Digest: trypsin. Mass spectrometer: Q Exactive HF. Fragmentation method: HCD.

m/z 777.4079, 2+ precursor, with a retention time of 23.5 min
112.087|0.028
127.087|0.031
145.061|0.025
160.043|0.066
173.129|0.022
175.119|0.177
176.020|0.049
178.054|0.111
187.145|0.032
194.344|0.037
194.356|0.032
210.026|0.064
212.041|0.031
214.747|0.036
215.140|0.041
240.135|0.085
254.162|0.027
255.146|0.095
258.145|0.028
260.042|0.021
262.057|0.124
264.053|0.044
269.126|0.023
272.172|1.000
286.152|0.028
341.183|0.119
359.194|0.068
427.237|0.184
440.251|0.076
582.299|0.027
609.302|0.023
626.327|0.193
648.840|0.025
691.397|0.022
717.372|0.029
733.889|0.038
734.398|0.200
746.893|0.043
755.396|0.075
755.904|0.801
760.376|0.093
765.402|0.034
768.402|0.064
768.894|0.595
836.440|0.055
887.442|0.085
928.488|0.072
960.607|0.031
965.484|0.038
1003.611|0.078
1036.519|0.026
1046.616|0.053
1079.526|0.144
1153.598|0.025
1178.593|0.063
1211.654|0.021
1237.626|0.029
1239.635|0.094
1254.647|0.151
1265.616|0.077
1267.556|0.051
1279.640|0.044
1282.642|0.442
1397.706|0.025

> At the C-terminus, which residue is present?
Arginine [R].

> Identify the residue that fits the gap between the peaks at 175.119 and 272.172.
The interval measures 97.053 and matches proline (P), residue mass 97.053.

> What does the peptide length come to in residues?
13 amino acid residues.

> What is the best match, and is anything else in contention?
[Carbamyl]-TLTVNEARPQEPR
Confidence: good

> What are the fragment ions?
immonium R-NH3 at 112.087; b1 at 145.061; y1 at 175.119; internal-LT-CO at 187.145; internal-LT at 215.140; b2-H2O at 240.135; y2-H2O at 254.162; y2-NH3 at 255.146; b2 at 258.145; y2 at 272.172; b3-H2O at 341.183; b3 at 359.194; y7++ at 427.237; b4-H2O at 440.251; y5-NH3 at 609.302; y5 at 626.327; y11++ at 648.840; y6-NH3 at 765.402; parent-H2O++ at 768.402; parent-NH3++ at 768.894; y7-NH3 at 836.440; b8 at 928.488; y8-NH3 at 965.484; y9-NH3 at 1079.526; b10 at 1153.598; y10-NH3 at 1178.593; a11 at 1254.647; b11-NH3 at 1265.616; y11-NH3 at 1279.640; b11 at 1282.642

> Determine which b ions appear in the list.
b1, b2, b3, b8, b10 and b11.

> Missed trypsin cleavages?
No missed cleavages.

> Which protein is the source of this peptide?
Putative RNA-binding protein RbpB (rbpB, A0A0S4KUV4), residues 73 to 85; the same sequence is also encoded elsewhere (other genes: 1).

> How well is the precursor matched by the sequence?
We calculate m/z 777.4052, so the error is +3.5 ppm.